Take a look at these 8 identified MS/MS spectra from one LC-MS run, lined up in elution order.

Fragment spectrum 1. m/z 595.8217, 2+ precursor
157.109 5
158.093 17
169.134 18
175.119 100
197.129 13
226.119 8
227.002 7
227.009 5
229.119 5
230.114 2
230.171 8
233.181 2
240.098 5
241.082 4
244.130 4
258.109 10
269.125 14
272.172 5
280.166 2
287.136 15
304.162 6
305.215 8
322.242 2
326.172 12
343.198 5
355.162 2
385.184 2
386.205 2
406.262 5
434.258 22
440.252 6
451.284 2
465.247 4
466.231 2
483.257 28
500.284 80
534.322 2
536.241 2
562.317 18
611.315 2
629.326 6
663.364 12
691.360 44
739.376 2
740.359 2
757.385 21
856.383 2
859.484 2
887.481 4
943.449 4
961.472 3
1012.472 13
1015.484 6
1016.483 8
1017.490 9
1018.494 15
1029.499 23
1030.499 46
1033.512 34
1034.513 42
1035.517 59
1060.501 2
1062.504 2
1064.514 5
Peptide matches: {"(tmtpro)-EQEPVER": 0.98}
Theoretical neutral mass: 1189.6264 Da | Measured neutral mass: 1189.629 Da
Fragment matches: y1-H2O (157.11), y1-NH3 (158.09), internal-PV-CO (169.13), y1 (175.12), internal-PV (197.13), internal-VE (229.12), internal-QE-CO (230.11), internal-QE-H2O (240.10), internal-QE (258.11), y2-NH3 (287.14), y2 (304.16), tag ion (305.22), internal-EPV (326.17), internal-QEP (355.16), y3-NH3 (386.21), a1 (406.26), b1 (434.26), y4-NH3 (483.26), y4 (500.28), a2 (534.32), b2 (562.32), y5-H2O (611.32), y5 (629.33), a3 (663.36), b3 (691.36), y6-H2O (739.38), y6-NH3 (740.36), y6 (757.39), a5 (859.48), b5 (887.48)

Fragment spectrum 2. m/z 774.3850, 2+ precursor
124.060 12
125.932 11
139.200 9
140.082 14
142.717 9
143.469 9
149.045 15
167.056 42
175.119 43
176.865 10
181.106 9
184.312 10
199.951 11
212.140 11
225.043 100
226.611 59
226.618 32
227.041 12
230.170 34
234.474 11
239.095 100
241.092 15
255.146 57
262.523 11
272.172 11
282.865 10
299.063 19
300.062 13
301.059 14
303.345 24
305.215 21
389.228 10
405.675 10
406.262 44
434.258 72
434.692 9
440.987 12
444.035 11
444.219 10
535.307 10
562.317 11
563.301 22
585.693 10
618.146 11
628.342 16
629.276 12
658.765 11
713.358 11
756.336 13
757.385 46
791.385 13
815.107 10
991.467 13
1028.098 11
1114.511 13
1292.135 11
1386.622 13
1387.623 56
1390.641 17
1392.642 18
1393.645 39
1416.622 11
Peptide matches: {"(tmtpro)-EQNDEASPTPR": 0.99}
Theoretical neutral mass: 1546.7548 Da | Measured neutral mass: 1546.755 Da
Fragment matches: y1 (175.12), y2-NH3 (255.15), y2 (272.17), tag ion (305.22), a1 (406.26), b1 (434.26), b2 (562.32), y6 (628.34), y7 (757.39), b4 (791.39), b6 (991.47), y10 (1114.51)

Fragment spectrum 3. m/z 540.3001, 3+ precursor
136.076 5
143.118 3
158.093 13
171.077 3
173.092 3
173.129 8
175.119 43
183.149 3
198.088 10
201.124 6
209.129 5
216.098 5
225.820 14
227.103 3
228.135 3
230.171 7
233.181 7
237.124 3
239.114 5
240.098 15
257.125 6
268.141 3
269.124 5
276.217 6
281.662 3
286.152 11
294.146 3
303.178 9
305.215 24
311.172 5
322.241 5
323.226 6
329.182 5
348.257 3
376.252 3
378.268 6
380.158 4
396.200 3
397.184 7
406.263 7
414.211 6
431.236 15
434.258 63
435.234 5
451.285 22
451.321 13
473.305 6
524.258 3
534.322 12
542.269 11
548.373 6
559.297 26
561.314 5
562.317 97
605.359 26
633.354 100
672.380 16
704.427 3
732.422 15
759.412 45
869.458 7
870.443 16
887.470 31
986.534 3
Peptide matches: {"(tmtpro)-EQAVQSLQQQR": 0.99}
Theoretical neutral mass: 1617.8759 Da | Measured neutral mass: 1617.878 Da
Fragment matches: y1-NH3 (158.09), internal-SL-CO (173.13), y1 (175.12), internal-QS-H2O (198.09), internal-SL (201.12), internal-QS (216.10), internal-VQ (228.14), internal-QQ (257.13), y2-NH3 (286.15), y2 (303.18), tag ion (305.22), internal-QSL-H2O (311.17), internal-QSL (329.18), a1 (406.26), y3-NH3 (414.21), y3 (431.24), b1 (434.26), y7-H2O²⁺ (435.23), a2 (534.32), y4-NH3 (542.27), y4 (559.30), b2 (562.32), a3 (605.36), b3 (633.35), y5 (672.38), a4 (704.43), b4 (732.42), y6 (759.41), y7-H2O (869.46), y7-NH3 (870.44), y7 (887.47), y8 (986.53)

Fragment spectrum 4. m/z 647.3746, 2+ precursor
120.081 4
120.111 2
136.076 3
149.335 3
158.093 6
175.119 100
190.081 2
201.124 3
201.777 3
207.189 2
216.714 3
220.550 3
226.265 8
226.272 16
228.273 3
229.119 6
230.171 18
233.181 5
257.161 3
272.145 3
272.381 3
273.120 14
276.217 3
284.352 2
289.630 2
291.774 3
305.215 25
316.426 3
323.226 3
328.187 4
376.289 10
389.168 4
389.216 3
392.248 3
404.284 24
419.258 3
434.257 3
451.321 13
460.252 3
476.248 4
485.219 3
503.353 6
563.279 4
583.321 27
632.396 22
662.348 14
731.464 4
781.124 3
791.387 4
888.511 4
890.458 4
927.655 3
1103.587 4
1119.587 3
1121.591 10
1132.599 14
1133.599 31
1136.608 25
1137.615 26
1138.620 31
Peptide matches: {"(tmtpro)-VVEVSSVDR": 0.99}
Theoretical neutral mass: 1292.7261 Da | Measured neutral mass: 1292.735 Da
Fragment matches: y1-NH3 (158.09), y1 (175.12), y2-NH3 (273.12), tag ion (305.22), internal-VEV (328.19), a1 (376.29), internal-SSVD (389.17), y3 (389.22), b1 (404.28), y4 (476.25), b2 (503.35), y5 (563.28), b3 (632.40), y6 (662.35), b4 (731.46), y7 (791.39), y8 (890.46)

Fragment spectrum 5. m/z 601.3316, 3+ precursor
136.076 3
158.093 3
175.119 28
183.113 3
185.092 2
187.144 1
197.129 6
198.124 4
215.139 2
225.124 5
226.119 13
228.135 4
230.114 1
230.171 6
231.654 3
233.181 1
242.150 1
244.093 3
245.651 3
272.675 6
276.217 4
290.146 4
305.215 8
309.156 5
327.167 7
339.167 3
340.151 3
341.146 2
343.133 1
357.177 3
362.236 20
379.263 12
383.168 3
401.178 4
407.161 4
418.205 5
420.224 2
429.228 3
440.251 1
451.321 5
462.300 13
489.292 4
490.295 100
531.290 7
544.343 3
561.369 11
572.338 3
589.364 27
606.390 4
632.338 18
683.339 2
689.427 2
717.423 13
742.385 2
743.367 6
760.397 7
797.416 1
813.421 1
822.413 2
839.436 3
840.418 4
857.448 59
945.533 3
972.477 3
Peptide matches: {"(tmtpro)-GQVQLDPQTLQDR": 0.99}
Theoretical neutral mass: 1800.9655 Da | Measured neutral mass: 1800.973 Da
Fragment matches: y1-NH3 (158.09), y1 (175.12), internal-TL-CO (187.14), internal-TL-H2O (197.13), internal-PQ-CO (198.12), internal-TL (215.14), internal-PQ (226.12), internal-QV (228.14), internal-QT (230.11), internal-QL (242.15), internal-QD (244.09), y2 (290.15), tag ion (305.22), internal-PQT-H2O (309.16), internal-PQT (327.17), internal-DPQ (341.15), internal-QLD (357.18), b1 (362.24), y3-NH3 (401.18), y3 (418.21), y7-H2O²⁺ (420.22), y7²⁺ (429.23), internal-PQTL (440.25), a2 (462.30), b2 (490.30), y4 (531.29), a3 (561.37), b3-NH3 (572.34), b3 (589.36), y5 (632.34), internal-PQTLQD (683.34), a4 (689.43), b4 (717.42), y6-H2O (742.39), y6-NH3 (743.37), y6 (760.40), y7-H2O (839.44), y7-NH3 (840.42), y7 (857.45), b6 (945.53), y8 (972.48)

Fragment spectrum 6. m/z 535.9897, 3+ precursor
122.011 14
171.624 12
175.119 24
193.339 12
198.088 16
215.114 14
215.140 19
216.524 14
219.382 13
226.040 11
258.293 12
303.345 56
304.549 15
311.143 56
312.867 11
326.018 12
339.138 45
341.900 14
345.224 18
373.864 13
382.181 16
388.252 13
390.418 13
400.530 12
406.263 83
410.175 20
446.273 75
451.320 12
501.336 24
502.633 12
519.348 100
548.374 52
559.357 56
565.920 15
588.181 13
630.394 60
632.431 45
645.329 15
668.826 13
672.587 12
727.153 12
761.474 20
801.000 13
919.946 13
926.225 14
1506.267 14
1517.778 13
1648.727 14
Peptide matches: {"(tmtpro)-TLLENTAITIGR": 0.99}
Theoretical neutral mass: 1604.9422 Da | Measured neutral mass: 1604.947 Da
Fragment matches: y1 (175.12), y2-NH3 (215.11), internal-IT (215.14), y3 (345.22), b1 (406.26), y4 (446.27), b2-H2O (501.34), b2 (519.35), y5 (559.36), y6 (630.39), b3 (632.43), b4 (761.47)

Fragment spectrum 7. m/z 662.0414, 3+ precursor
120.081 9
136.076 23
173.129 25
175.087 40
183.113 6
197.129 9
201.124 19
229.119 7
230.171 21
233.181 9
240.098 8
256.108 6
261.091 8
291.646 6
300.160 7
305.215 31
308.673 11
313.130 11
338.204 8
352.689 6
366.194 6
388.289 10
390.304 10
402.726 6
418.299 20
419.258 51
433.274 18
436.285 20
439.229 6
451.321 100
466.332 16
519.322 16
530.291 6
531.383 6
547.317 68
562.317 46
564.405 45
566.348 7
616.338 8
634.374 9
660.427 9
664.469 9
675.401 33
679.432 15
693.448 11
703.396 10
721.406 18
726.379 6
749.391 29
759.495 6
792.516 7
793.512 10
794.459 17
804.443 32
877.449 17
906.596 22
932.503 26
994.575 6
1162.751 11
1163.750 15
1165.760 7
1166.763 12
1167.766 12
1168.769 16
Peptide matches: {"(tmtpro)-QELEQMEVELK(tmtpro)": 0.90}
Theoretical neutral mass: 1983.0844 Da | Measured neutral mass: 1983.102 Da
Fragment matches: tag ion (305.22), b1 (433.27), y1 (451.32), b2 (562.32), y2 (564.41), b3 (675.40), y3 (693.45), y4 (792.52), b4 (804.44), b5 (932.50)

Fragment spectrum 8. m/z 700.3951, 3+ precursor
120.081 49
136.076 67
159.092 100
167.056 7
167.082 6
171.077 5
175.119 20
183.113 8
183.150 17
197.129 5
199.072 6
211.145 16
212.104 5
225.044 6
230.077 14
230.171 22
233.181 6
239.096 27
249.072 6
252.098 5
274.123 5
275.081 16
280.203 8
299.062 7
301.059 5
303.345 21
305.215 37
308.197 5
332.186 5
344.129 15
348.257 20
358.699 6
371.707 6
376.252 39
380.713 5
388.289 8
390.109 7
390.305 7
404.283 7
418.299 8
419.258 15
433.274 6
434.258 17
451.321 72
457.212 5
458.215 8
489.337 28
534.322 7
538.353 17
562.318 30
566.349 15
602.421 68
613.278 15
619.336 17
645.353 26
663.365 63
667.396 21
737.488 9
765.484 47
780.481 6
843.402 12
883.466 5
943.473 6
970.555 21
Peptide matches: {"(tmtpro)-EGATPPIWYLTDK(tmtpro)": 0.99}
Theoretical neutral mass: 2098.1596 Da | Measured neutral mass: 2098.163 Da
Fragment matches: immonium Y (136.08), immonium W (159.09), tag ion (305.22), internal-PPI (308.20), b1 (434.26), y1 (451.32), a3 (534.32), b3 (562.32), y2 (566.35), b4-H2O (645.35), b4 (663.37), y3 (667.40), y4 (780.48), b7 (970.56)

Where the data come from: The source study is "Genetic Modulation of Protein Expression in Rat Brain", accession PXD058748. The specimen is from Rattus norvegicus. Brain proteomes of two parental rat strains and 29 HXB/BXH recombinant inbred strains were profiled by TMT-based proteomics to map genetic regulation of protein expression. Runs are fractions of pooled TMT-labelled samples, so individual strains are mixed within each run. The sample: material: whole brain. Protease: trypsin. Instrument: Orbitrap Fusion (fragmentation by HCD).